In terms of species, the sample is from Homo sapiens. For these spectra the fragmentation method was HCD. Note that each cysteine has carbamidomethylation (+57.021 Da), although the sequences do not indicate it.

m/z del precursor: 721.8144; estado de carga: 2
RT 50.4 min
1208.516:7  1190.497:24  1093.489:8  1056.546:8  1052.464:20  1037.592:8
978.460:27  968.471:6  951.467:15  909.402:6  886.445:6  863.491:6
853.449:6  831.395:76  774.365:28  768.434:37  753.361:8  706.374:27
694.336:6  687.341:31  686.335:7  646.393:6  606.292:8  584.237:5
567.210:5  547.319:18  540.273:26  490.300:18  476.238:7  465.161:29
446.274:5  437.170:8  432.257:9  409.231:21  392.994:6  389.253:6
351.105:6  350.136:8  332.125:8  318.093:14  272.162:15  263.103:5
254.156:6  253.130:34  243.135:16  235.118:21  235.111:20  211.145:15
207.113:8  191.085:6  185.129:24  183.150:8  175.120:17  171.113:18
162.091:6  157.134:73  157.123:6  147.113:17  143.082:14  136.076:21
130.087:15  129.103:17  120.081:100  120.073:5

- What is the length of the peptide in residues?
  Its length is 12 residues.

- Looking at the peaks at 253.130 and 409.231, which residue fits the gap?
  The step is 156.101; arginine (R) has residue mass 156.101 and matches it.

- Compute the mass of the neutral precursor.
  That works out to 1441.614 Da: (m/z − 1.00728) × 2.

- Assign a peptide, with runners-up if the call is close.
  FSDDFGSFMRPH, confident

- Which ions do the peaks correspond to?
  120.08 [imm F] | 831.40 [y7] | 253.13 [y2] | 687.34 [y5] | 465.16 [b4] | 774.37 [y6] | 978.46 [y8] | 540.27 [y4] | 1190.50 [b10] | 235.12 [y2-H2O] | 409.23 [y3] | 235.11 [b2] | 318.09 [internal SDD] | 1093.49 [y9] | 437.17 [a4] | 332.13 [b3-H2O] | 350.14 [b3] | 207.11 [a2] | 1208.52 [y10] | 263.10 [internal DF]

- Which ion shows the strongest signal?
  The ion observed at m/z 120.081 is imm F. It represents the immonium ion of phenylalanine.

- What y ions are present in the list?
  y2, y3, y4, y5, y6, y7, y8, y9 and y10.